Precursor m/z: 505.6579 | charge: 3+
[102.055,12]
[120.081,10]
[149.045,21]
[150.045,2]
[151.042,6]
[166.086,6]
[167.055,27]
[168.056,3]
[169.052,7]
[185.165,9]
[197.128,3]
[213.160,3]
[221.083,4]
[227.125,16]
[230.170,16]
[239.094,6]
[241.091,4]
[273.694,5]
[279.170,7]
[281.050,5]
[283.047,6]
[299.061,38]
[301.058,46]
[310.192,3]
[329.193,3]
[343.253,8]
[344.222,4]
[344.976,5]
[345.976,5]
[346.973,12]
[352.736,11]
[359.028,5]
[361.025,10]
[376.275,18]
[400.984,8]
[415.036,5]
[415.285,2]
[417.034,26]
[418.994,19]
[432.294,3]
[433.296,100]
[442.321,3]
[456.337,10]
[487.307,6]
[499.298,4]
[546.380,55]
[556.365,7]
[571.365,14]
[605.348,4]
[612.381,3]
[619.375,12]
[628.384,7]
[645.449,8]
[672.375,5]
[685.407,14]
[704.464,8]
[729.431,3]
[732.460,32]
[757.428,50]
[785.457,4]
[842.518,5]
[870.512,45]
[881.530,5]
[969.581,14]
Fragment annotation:
y1+ +K[+229.1629]	376.275
y2+ +G	433.296
y3+ +L	546.380
y3++	273.694
y4+ +V	645.449
b1+ +[+229.1629]-L	343.253
b2+ +I	456.337
b3+ +N[+0.9840]	571.365
b4+ +G	628.384
b5+ +E	757.428
b6+ +L	870.512
b7+ +V	969.581
y2-H2O+	415.285
a5+	729.431
a6+	842.518
internal-LV-CO	185.165
internal-LV	213.160
E immonium	102.055
whole tag	230.170
Plausible peptides:
1. [+229.1629]-LIN[+0.9840]GELVLGK[+229.1629]	firm
Modifications: a TMT 6/10/11-plex tag on the N-terminus, deamidation on N3 and a TMT 6/10/11-plex tag on K10
Monoisotopic mass: 1513.9485 Da
Error: +2.2 ppm
Backbone bonds with an ion: 9 of 9
Protein: Uncharacterized protein (DQK91_02230, A0A6P1ZN31)
Residues: 10-19
Order not fixed by the main ion series: none

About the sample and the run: The specimen is from Oceanidesulfovibrio marinus. Protease for the digest: trypsin. The peptide ions were fragmented by HCD; the mass spectrometer was Q Exactive Plus.